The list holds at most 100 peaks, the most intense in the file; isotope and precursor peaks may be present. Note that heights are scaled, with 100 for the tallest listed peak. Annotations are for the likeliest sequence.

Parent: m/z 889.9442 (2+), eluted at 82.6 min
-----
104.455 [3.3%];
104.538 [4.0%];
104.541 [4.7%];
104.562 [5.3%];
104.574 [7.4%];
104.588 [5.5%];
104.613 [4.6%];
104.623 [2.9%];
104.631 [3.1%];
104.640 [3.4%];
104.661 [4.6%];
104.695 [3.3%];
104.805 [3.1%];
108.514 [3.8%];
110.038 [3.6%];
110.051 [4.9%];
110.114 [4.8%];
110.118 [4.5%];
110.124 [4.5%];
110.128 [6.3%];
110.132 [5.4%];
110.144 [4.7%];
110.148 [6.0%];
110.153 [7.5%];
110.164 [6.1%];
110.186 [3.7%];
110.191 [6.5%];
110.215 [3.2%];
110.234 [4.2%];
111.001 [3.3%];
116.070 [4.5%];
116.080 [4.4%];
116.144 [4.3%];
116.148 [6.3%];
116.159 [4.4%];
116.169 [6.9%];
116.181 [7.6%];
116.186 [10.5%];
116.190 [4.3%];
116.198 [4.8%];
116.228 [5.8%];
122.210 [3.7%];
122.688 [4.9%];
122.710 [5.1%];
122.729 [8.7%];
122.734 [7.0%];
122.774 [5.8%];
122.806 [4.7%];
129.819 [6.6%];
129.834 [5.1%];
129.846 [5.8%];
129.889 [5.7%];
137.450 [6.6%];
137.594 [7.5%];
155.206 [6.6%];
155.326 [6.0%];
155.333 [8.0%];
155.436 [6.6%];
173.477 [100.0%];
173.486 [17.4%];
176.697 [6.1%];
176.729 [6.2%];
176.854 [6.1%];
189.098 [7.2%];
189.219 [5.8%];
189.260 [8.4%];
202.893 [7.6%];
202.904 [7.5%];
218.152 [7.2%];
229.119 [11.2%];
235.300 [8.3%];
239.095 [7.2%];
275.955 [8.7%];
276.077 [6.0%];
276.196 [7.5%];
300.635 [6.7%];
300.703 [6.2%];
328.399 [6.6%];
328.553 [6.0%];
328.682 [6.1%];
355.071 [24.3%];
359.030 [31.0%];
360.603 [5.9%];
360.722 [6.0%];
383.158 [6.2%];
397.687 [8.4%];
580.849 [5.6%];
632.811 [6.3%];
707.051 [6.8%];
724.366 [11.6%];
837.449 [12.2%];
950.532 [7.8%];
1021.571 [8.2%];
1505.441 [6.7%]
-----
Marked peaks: 837.45 = y7, 724.37 = y6, 229.12 = b2, 1021.57 = y9, 950.53 = y8
Leading candidate: VEVDGEEALLTATEFR
Conf.: fairly confident
Formula: C77H123N19O29
Theoretical neutral mass: 1777.8734 Da
Error: +0.2 ppm
Intensity explained: 7%
Bond coverage: 5 of 15
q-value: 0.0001
Species: Nitratidesulfovibrio vulgaris
Precursor neutral mass: 1777.874 Da
Residues whose order the peaks leave open: V1-E2, V3-E7, T11-R16

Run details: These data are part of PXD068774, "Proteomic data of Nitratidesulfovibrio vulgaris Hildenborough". The origin of the sample is Nitratidesulfovibrio vulgaris str. Hildenborough. Sample conditions: strain: Hildenborough DSM 644; material: whole cell pellet; treatment: no sulfamethoxazole; dose: 0 µM; medium: hydrogen, acetate, sulfate; time: day 31, late stationary phase; extract: tryptic digest of crude extract. Proteolytic enzyme: trypsin. Acquisition: HCD on Orbitrap Fusion.